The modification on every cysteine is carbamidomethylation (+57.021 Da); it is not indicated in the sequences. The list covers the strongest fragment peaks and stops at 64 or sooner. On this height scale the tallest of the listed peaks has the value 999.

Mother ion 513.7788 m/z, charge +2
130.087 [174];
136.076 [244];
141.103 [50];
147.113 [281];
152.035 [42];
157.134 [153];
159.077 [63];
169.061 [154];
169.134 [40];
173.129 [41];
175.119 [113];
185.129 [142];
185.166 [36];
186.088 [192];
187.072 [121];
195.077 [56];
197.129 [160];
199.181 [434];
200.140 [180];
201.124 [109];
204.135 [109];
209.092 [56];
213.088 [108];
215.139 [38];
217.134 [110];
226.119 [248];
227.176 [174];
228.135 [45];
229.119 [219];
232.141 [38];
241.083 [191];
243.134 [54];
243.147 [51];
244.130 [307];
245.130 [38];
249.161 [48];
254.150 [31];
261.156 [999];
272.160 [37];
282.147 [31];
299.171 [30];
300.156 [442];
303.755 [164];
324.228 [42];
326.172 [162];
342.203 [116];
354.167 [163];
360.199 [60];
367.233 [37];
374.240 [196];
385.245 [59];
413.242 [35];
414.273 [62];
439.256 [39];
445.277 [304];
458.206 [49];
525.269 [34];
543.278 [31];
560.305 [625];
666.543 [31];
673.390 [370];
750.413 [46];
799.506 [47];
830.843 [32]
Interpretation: (-17.03)-QEIIDAINK
Confidence in the match: secure, 99%
Modifications: cyclisation to pyroglutamate on the N-terminus; Precursor mass error: +3.6 ppm; Intensity explained: 71%; Cleavages seen: 7 of 8; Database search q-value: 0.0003; Protein's organism: Equus caballus; Neutral mass: 1025.543 Da
Peak annotations: 130.09 -> y1-NH3; 147.11 -> y1; 157.13 -> internal-AI-CO; 159.08 -> internal-DA-CO; 185.13 -> internal-AI; 187.07 -> internal-DA; 199.18 -> internal-II-CO; 200.14 -> internal-IN-CO; 201.12 -> internal-ID-CO; 213.09 -> a2; 215.14 -> internal-EI-CO; 227.18 -> internal-II; 228.14 -> internal-IN; 229.12 -> internal-ID; 241.08 -> b2; 243.13 -> internal-EI; 243.15 -> y2-H2O; 244.13 -> y2-NH3; 261.16 -> y2; 299.17 -> internal-AIN; 300.16 -> internal-IDA; 326.17 -> a3; 342.20 -> internal-IID; 354.17 -> b3; 374.24 -> y3; 413.24 -> internal-IIDA; 445.28 -> y4; 543.28 -> y5-NH3; 560.31 -> y5; 673.39 -> y6

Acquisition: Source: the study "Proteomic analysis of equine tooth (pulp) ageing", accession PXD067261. This sample is of Equus caballus origin. Label-free proteomics of horse cheek tooth dental pulp to characterise protein changes with ageing and dental disease. Teeth came from mature adult, old healthy and diseased (apical infection) horses, with old healthy teeth as age-matched controls for disease. Sample details: material: dental pulp of cheek tooth; extract: guanidine hydrochloride extract. Proteins were cut into peptides with trypsin. Instrument used: Q Exactive HF.